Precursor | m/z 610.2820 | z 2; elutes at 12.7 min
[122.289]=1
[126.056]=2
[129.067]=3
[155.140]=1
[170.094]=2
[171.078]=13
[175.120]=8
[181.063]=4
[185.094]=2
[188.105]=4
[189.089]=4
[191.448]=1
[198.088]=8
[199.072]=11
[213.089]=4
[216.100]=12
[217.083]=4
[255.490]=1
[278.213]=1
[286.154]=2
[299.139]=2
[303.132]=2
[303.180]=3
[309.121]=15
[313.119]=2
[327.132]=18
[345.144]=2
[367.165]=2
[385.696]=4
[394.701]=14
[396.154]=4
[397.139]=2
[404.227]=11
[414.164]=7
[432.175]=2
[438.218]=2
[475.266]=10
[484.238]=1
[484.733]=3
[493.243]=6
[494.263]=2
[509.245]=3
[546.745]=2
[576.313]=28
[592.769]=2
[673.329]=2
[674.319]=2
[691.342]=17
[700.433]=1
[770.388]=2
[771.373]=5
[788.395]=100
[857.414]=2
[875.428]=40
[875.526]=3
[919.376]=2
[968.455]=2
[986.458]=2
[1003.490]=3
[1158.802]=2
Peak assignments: {"y1": 175.120, "y2": 303.180, "y3": 404.227, "y4": 475.266, "y5": 576.313, "y6": 691.342, "y7": 788.395, "y7++": 394.701, "y8": 875.428, "y8++": 438.218, "y9": 1003.490, "b2": 217.083, "b3": 345.144, "b4": 432.175, "y2-NH3": 286.154, "y6-H2O": 673.329, "y6-NH3": 674.319, "y7-H2O": 770.388, "y7-NH3": 771.373, "y7-H2O++": 385.696, "y8-H2O": 857.414, "y9-NH3": 986.458, "y9-H2O++": 493.243, "b2-H2O": 199.072, "b3-H2O": 327.132, "b4-H2O": 414.164, "a2": 189.089, "int SP": 185.094, "int SQ-CO": 188.105, "int SQ-H2O": 198.088, "int PD": 213.089, "int SQ": 216.100, "int SQS": 303.132}
Peptide: ESQSPDTATQR, high
Chemical formula: C47H78N16O22
Precursor mass error: +1.5 ppm
Explained intensity: 82%
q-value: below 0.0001
Species: Trichoplusia ni

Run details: Source organism: Trichoplusia ni. Proteins were digested with trypsin. Acquired on Orbitrap Exploris 480 with HCD.